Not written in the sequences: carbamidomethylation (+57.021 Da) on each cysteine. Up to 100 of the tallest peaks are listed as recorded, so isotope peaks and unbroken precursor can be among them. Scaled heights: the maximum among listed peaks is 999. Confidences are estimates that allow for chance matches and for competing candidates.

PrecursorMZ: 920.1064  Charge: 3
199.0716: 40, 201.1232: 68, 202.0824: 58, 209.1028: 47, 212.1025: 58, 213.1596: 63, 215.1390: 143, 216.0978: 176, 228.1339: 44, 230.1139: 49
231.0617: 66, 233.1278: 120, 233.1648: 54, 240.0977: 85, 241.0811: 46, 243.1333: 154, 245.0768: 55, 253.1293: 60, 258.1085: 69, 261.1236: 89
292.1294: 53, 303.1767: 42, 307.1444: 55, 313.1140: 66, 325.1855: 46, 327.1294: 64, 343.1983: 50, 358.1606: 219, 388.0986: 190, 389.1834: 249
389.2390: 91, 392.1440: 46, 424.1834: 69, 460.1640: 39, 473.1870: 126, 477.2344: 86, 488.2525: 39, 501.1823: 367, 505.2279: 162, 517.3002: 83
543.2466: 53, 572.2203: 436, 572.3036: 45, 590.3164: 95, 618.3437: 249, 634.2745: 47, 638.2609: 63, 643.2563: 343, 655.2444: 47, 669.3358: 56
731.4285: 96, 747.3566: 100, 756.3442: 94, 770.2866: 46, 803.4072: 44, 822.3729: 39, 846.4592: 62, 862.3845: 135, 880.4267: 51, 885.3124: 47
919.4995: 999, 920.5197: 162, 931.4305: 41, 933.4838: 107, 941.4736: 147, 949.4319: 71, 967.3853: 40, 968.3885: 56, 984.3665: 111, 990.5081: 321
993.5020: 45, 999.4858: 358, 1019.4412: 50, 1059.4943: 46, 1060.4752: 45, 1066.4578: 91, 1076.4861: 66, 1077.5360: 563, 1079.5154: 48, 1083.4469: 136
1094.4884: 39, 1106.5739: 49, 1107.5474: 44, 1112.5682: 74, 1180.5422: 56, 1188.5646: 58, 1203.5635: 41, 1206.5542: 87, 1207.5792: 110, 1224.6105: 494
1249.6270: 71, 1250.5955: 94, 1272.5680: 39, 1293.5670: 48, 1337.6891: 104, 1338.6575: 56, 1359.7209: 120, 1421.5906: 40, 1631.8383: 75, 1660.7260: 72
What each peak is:
m/z 389.2390: y3+
m/z 517.3002: y4+
m/z 618.3437: y5+
m/z 731.4285: y6+
m/z 846.4592: y7+
m/z 933.4838: y8+
m/z 990.5081: y9+
m/z 1077.5360: y10+
m/z 1224.6105: y11+
m/z 1337.6891: y12+
m/z 243.1333: b2+
m/z 358.1606: b3+
m/z 505.2279: b4+
m/z 747.3566: b6+
m/z 862.3845: b7+
m/z 1293.5670: b11+
m/z 1421.5906: b12+
m/z 1207.5792: y11-NH3+
m/z 215.1390: a2+
m/z 477.2344: a4+
m/z 292.1294: int(FSG)
m/z 325.1855: int(ITQ-H2O)
m/z 343.1983: int(ITQ)
m/z 392.1440: int(EDF)
m/z 460.1640: int(EDSQ)
Rank 1: LEDFLEDSQESQIFSGSDITQLEK
Estimated confidence: 99%
Modifications: none; Monoisotopic mass: 2757.2869 Da; Bond coverage: 16 of 23; Protein: Dystonin (Dst, A0A8I5ZQD4); Residues: 1193-1216; Neutral mass: 2757.297 Da; Stretches of unproven order: L1-E2, L5-E6, S8-S11, L22-K24

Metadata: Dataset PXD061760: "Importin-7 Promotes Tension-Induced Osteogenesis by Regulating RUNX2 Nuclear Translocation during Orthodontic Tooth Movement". The sample is from Rattus norvegicus. Sample conditions: material: bone marrow mesenchymal stem cells (lysate); pull-down: IgG control; extract: immunoprecipitate. Digestion enzyme: trypsin. Run on Q Exactive. The software merged each recognised isotope cluster into one peak at charge 1.